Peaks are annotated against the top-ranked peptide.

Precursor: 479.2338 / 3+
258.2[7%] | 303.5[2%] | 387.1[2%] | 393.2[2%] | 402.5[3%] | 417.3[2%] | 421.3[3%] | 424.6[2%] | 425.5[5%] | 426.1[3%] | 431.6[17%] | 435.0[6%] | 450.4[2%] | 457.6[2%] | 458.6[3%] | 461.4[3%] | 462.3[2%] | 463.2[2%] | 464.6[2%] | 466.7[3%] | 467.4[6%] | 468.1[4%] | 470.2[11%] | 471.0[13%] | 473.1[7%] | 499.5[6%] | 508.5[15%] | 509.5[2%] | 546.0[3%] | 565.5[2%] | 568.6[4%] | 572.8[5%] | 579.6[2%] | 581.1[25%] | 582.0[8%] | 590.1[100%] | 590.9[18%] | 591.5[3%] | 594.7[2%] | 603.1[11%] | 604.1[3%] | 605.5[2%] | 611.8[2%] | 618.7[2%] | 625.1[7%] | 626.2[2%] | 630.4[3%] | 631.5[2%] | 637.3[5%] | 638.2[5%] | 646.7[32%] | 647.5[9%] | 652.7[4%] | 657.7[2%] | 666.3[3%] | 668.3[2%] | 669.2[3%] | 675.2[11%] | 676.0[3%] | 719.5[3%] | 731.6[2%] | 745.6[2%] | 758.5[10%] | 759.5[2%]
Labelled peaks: 630.4 (y5), 508.5 (y8^2+ +FHT), 590.1 (y9^2+ +Y), 646.7 (y10^2+ +I), 431.6 (y10^3+), 675.2 (y11^2+ +G), 421.3 (b4), 581.1 (b10^2+ or y9-H2O^2+)
Ranking:
#1 SGIYFHTPEQEK, probability 99%
Mods: none; Molecular formula: C65H94N16O21; Monoisotopic mass: 1434.6779 Da; Share of listed intensity explained: 47%; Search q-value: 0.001; Order not shown by the fragments: F5-T7, P8-K12

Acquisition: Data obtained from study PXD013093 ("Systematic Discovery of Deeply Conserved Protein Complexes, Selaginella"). Species: Selaginella moellendorffii. Recorded for this sample: run type: fraction series; material: green tissue; extract: native protein extract, size exclusion chromatography; fraction: SEC fraction 26. Protease for the digest: trypsin. Data acquired on Orbitrap Fusion Lumos. The fragment scans are low resolution (about ±0.5 m/z).